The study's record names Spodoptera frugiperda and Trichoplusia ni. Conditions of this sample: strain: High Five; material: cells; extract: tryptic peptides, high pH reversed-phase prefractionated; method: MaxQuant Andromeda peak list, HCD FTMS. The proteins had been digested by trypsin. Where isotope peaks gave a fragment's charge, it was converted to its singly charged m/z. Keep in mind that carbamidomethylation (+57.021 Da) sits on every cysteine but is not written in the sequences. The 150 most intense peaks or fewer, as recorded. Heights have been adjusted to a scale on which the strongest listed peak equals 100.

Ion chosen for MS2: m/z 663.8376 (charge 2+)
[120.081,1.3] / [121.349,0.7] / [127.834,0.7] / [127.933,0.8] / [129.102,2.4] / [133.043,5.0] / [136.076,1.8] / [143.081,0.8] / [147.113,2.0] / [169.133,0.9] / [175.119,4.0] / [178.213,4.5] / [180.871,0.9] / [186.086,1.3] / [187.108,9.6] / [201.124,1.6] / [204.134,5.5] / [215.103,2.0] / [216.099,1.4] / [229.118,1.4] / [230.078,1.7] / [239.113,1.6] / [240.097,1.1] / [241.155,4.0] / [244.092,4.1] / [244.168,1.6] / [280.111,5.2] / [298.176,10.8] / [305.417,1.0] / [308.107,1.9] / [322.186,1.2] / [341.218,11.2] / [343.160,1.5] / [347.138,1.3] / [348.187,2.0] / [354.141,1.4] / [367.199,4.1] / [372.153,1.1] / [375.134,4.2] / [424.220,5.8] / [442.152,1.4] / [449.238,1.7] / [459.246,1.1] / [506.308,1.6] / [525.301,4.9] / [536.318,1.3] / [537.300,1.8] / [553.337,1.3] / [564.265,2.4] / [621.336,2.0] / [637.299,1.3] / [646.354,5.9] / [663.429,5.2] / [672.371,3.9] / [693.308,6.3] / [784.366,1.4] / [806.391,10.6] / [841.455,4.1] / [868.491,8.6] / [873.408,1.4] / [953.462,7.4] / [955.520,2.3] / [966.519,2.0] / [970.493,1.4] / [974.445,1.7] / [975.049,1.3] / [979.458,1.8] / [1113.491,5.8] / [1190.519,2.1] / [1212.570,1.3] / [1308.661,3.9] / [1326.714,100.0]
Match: QGADSPVFPSPPK
Assignment confidence: 0.99
Modifications: none; Elemental formula: C60H91N15O19; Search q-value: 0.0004; Measured neutral mass: 1325.661 Da
Peak labels:
  341.218 y3
  868.491 y8
  525.301 y5
  672.371 y6
  129.102 y1-H2O
  955.520 y9
  147.113 y1
  239.113 b3-H2O
  244.168 y2
  354.141 b4-H2O
  442.152 b5-NH3
  784.366 b8-H2O
  186.086 b2
  120.081 imm. F
  637.299 b7-H2O
  372.153 b4
  240.097 b3-NH3